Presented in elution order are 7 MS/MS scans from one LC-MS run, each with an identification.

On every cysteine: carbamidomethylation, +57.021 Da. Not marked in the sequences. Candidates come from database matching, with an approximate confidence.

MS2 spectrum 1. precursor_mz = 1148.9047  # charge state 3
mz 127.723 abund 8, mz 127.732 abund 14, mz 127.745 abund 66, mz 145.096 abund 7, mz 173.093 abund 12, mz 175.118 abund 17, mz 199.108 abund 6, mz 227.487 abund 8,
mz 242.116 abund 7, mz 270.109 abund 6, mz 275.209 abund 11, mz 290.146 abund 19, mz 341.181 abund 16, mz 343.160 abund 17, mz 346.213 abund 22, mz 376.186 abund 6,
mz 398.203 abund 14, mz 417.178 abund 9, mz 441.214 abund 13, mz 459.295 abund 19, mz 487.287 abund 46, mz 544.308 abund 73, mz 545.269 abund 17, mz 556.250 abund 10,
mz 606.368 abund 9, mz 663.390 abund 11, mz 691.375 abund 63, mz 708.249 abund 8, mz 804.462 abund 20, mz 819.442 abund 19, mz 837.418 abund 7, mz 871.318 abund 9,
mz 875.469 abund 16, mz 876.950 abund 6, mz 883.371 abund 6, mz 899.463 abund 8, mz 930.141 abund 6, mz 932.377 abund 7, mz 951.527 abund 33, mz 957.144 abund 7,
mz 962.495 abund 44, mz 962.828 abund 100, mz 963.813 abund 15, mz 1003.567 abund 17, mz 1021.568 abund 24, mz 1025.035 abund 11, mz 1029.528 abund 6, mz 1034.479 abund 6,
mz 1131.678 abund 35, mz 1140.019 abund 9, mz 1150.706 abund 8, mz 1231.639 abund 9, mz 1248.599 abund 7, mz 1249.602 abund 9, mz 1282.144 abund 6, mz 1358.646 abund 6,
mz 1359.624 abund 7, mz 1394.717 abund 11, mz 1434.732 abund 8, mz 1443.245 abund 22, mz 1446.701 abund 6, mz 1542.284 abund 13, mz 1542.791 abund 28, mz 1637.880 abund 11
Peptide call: TASTPTPPQTGGGLEPQAN[+0.9840]GETPQVAVVVRPDDR isolated at M+1 (0.85); else other (0.15)
Calculated monoisotopic mass: 3442.6965 Da
Cleavages seen: 11 of 33
Order taken from the database: T1-A2, S3-T4, P5-T6, P8-Q9, G11-E15, P16-A18, G20-D32
Peak assignments:
145.096 → a2
173.093 → b2
175.118 → y1
242.116 → b3-18
290.146 → y2
343.160 → b4-18
819.442 → y15^2
876.950 → y16^2
1025.035 → y19^2
1231.639 → y24^2
1248.599 → b14-18
1249.602 → b14-17
1282.144 → y25^2
1394.717 → y27^2
1434.732 → y28-17^2
1443.245 → y28^2
1542.284 → y30^2
1542.791 → y30^2 13C
1637.880 → y15

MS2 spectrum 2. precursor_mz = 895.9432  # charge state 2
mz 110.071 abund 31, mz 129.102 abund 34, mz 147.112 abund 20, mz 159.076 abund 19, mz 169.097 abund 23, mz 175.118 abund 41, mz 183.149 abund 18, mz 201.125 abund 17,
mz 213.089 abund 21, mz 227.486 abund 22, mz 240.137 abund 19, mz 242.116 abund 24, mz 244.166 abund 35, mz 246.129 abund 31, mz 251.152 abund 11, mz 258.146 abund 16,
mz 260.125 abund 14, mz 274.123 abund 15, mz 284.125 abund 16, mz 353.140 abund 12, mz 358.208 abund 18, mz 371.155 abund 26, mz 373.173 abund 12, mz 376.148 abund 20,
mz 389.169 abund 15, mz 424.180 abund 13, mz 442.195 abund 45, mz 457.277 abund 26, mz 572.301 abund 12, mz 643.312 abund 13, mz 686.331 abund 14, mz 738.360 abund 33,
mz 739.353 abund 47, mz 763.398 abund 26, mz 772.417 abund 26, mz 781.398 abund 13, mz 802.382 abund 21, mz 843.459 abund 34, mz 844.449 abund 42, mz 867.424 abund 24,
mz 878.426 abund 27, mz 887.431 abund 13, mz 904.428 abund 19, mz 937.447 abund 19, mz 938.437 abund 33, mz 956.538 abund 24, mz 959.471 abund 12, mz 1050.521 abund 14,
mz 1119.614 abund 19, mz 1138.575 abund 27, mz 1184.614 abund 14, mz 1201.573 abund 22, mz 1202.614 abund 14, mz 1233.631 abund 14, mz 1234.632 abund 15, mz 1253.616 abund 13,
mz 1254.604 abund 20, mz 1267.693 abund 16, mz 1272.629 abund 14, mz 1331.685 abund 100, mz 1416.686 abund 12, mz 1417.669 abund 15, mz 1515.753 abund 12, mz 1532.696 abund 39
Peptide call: TGTEAPDYLATVDVNPK (0.99)
Calculated monoisotopic mass: 1789.8734 Da
Cleavages seen: 14 of 16
Order taken from the database: T1-G2, T11-V12
Peak assignments:
129.102 → y1-18
147.112 → y1
159.076 → b2
242.116 → b3-18
244.166 → y2
260.125 → b3
284.125 → int. APD
358.208 → y3
371.155 → b4-18
376.148 → int. PDY
389.169 → b4
442.195 → b5-18
457.277 → y4
572.301 → y5
772.417 → y7
843.459 → y8
887.431 → precursor-17^2
956.538 → y9
1119.614 → y10
1201.573 → b12-18
1234.632 → y11
1331.685 → y12

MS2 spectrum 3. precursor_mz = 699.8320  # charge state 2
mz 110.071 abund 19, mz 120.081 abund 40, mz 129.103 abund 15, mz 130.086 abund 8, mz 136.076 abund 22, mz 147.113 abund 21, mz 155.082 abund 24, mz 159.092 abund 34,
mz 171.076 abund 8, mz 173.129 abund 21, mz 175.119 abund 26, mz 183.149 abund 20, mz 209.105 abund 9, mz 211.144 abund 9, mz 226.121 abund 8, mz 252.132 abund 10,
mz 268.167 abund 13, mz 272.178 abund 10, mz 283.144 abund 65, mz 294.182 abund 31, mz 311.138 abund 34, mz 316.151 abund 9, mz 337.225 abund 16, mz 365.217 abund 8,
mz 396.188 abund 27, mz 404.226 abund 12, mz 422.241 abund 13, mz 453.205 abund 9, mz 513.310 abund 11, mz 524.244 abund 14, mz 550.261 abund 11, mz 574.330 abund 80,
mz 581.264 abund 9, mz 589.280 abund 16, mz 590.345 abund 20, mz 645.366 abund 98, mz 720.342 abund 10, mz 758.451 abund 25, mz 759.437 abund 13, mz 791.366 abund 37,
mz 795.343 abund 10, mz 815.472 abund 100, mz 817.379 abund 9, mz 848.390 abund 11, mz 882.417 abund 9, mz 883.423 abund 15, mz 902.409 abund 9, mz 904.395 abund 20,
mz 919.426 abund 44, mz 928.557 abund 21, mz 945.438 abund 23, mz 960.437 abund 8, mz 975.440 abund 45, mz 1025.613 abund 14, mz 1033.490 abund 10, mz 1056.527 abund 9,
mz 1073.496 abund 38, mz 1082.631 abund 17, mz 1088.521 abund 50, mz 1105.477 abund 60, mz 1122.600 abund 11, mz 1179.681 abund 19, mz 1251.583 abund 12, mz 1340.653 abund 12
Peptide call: FYLASVESADFK, carrying a sodium ion in place of a proton (+21.982 Da) at an undetermined site (0.90)
Peak assignments:
120.081 → immonium F
129.103 → y1-18
130.086 → y1-17
136.076 → immonium Y
147.113 → y1
283.144 → a2
294.182 → y2
311.138 → b2
550.261 → y5-17
817.379 → y7
904.395 → y8
919.426 → b8
975.440 → y9
1088.521 → y10
1105.477 → b10
1251.583 → y11

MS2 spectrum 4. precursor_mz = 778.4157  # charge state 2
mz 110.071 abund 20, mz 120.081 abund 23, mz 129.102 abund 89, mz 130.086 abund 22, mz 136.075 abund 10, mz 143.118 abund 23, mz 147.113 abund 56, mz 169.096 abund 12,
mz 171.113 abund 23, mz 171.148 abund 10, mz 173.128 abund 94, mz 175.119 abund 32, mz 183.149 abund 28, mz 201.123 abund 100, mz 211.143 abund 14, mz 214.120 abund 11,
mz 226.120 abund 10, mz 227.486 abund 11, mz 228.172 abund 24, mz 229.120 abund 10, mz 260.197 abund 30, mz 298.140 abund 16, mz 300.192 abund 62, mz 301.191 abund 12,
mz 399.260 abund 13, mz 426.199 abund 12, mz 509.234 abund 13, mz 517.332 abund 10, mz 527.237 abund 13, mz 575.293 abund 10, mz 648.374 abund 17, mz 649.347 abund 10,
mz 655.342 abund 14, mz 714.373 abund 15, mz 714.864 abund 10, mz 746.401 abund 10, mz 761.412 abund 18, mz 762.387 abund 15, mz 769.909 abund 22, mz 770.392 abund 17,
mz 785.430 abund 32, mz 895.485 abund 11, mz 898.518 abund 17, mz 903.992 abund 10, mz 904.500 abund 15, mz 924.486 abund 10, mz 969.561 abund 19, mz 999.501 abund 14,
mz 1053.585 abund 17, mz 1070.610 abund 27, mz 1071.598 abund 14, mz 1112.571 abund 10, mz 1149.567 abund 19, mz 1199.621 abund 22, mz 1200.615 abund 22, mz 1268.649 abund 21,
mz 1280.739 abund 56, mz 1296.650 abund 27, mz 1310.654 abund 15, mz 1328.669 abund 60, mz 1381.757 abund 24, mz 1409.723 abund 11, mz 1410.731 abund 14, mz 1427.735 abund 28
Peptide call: KVESLQEEIAFLK with a sodium ion in place of a proton (+21.982 Da); the site is not settled (0.90)
Peak assignments:
120.081 → immonium F
129.102 → y1-18
130.086 → y1-17
147.113 → y1
211.143 → b2-17
228.172 → b2
260.197 → y2
575.293 → b10^2
714.373 → y12^2
769.909 → precursor-17^2
999.501 → y8
1149.567 → b10
1199.621 → y10
1200.615 → y10 13C
1268.649 → a11
1296.650 → b11
1310.654 → y11-18
1328.669 → y11
1409.723 → b12
1410.731 → y12-17
1427.735 → y12

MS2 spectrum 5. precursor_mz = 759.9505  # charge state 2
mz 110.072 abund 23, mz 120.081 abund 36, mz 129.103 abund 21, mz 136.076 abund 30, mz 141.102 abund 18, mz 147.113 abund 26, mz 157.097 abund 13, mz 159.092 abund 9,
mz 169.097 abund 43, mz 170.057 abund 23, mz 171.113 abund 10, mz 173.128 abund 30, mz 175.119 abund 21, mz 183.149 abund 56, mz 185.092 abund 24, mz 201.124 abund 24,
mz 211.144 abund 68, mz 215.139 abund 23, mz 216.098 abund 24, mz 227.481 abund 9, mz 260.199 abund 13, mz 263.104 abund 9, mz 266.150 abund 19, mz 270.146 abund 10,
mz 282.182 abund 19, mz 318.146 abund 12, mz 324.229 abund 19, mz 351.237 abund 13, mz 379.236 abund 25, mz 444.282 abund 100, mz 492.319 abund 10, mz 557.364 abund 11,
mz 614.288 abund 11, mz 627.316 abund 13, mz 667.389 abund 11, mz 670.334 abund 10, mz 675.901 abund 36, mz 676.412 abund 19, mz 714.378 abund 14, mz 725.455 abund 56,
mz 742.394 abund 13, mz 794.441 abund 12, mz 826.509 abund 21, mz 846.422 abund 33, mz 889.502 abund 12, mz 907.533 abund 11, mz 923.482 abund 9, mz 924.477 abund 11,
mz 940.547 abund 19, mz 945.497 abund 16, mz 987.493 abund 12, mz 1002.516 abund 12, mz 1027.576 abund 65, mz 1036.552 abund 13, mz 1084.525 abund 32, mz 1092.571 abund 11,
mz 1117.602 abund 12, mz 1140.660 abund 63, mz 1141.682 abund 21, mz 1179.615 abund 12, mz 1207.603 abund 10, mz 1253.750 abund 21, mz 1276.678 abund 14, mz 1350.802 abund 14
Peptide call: PAPLLSNTPALPSIK (0.99)
Calculated monoisotopic mass: 1517.8817 Da
Cleavages seen: 11 of 14
Order taken from the database: P1-A2, P9-A10, P12-S13
Peak assignments:
129.103 → y1-18
141.102 → a2
147.113 → y1
157.097 → int. PS-28
169.097 → b2
173.128 → int. LS-28
183.149 → int. PL-28
185.092 → int. PS
201.124 → int. LS
211.144 → int. PL
216.098 → int. NT
260.199 → y2
266.150 → b3
270.146 → int. TPA
282.182 → int. APL
324.229 → int. PLL
351.237 → a4
379.236 → b4
444.282 → y4
492.319 → b5
557.364 → y5
667.389 → y13-17^2
675.901 → y13^2
725.455 → y7
794.441 → b8
826.509 → y8
940.547 → y9
945.497 → b10-17
1027.576 → y10
1140.660 → y11
1253.750 → y12
1350.802 → y13

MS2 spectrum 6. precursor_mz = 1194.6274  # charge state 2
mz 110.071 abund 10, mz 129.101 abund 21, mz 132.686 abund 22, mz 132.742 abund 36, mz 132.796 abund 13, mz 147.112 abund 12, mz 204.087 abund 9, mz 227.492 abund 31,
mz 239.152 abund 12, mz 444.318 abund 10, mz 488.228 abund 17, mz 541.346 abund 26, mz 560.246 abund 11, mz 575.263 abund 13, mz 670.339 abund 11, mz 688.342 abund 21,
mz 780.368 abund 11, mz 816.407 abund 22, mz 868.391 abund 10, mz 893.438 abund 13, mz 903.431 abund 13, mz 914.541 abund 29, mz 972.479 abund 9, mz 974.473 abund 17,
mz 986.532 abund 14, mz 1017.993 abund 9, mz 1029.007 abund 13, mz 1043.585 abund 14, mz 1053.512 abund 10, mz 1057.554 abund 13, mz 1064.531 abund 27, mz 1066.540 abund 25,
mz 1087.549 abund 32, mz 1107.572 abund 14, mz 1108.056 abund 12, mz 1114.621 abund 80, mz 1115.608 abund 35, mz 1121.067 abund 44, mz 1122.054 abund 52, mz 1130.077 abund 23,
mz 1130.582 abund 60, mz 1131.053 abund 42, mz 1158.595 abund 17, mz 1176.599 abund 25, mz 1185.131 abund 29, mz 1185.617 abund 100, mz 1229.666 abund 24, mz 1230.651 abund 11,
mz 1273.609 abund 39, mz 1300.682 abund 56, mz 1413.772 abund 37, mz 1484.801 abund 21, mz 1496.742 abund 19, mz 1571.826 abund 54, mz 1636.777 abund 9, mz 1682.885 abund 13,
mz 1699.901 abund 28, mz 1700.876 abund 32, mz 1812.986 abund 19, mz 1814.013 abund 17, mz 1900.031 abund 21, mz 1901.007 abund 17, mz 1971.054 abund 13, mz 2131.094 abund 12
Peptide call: KQCASLQSAIADAEQRGELALK isolated at M+1 (0.99)
Calculated monoisotopic mass: 2386.2275 Da
Cleavages seen: 18 of 21
Order taken from the database: Q15-E18
Peak assignments:
129.101 → y1-18
147.112 → y1
239.152 → b2-18
444.318 → y4
488.228 → b4
575.263 → b5
670.339 → b6-18
688.342 → b6
816.407 → b7
903.431 → b8
914.541 → y8
972.479 → b18^2
974.473 → b9
1029.007 → b19^2
1043.585 → y9
1064.531 → b20^2
1087.549 → b10
1114.621 → y10
1121.067 → b21^2
1130.077 → y21^2
1130.582 → y21^2 13C
1158.595 → b11
1185.131 → precursor-18^2
1185.617 → precursor-17^2
1229.666 → y11
1273.609 → b12
1300.682 → y12
1413.772 → y13
1484.801 → y14
1571.826 → y15
1682.885 → y16-17
1699.901 → y16
1812.986 → y17
1900.031 → y18
1971.054 → y19
2131.094 → y20

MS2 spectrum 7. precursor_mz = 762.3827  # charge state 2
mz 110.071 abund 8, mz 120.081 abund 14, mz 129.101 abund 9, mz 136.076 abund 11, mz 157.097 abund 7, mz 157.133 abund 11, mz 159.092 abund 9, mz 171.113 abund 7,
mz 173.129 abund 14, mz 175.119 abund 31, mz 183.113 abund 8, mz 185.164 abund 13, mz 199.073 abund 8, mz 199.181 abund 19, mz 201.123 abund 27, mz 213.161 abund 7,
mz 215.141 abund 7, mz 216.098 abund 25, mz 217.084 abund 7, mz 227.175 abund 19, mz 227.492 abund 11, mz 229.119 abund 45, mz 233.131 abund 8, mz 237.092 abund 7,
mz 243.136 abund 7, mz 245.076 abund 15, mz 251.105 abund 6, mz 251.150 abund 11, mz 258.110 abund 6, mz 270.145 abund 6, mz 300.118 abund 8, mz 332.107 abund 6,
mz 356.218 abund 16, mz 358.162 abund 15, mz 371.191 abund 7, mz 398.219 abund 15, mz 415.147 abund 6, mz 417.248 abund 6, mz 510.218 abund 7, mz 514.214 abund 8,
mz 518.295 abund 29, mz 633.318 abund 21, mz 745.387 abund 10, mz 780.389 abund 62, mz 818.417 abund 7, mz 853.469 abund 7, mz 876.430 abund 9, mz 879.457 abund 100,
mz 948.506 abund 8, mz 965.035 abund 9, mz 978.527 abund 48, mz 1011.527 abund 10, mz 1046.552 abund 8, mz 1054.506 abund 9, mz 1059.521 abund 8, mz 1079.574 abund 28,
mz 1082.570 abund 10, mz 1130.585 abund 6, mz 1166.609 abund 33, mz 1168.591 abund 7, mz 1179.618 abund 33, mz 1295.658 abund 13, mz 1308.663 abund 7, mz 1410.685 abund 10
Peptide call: LDESTVVFN[+0.9840]TLER (0.99)
Calculated monoisotopic mass: 1522.7515 Da
Cleavages seen: 11 of 12
Order taken from the database: L11-E12
Peak assignments:
120.081 → immonium F
175.119 → y1
199.073 → int. ES-18
201.123 → a2
215.141 → int. TL
217.084 → int. ES
229.119 → b2
243.136 → int. LE
245.076 → int. DE
332.107 → int. DES
358.162 → b3
417.248 → y3
518.295 → y4
633.318 → y5
780.389 → y6
879.457 → y7
978.527 → y8
1079.574 → y9
1166.609 → y10
1295.658 → y11
1410.685 → y12

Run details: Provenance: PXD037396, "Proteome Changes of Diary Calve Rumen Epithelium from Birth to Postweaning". The sample is from Bos taurus. Experimental condition: strain: Holstein; material: rumen epithelium. The protease here was trypsin. Fragment spectra were generated by HCD and measured on Q Exactive HF.